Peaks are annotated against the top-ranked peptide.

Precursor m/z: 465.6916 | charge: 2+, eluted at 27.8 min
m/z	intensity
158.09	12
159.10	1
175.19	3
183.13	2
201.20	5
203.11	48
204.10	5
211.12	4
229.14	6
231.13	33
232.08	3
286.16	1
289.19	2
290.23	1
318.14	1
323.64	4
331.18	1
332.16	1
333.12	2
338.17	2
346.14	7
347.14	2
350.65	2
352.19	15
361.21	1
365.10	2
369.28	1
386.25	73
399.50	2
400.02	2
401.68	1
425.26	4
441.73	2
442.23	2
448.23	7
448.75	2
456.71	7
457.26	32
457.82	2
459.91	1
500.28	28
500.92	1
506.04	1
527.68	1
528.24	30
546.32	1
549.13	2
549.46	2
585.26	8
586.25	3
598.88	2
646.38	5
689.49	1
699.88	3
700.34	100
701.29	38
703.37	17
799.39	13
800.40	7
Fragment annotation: {"175.19": "y1", "338.17": "y2", "425.26": "y3", "585.26": "y4", "700.34": "y5", "799.39": "y6", "231.13": "b2", "346.14": "b3", "158.09": "y1-NH3", "203.11": "a2", "456.71": "precursor-H2O²⁺", "586.25": "y4 M+1", "701.29": "y5 M+1", "800.40": "y6 M+1"}
Peptide: MVDC(cam)SYR
How sure: 0.99
Modified residues: carbamidomethylation on C4
Theoretical neutral mass: 929.3735 Da
Mass error: -5.2 ppm
Bonds covered: 6 of 6
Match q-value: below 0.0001
Source protein: ABC transporter domain-containing protein (AB1Y20_005507, A0AB34J6F6)
Residues: 648-654
Order not shown by the fragments: none

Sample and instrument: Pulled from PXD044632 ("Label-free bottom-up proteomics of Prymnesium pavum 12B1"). Source organism: Prymnesium parvum. The peptides come from proteins digested with trypsin. The measurements used Orbitrap Fusion as the mass spectrometer and CID for fragmentation. Fragments were measured at unit resolution, so match them within 0.5 m/z.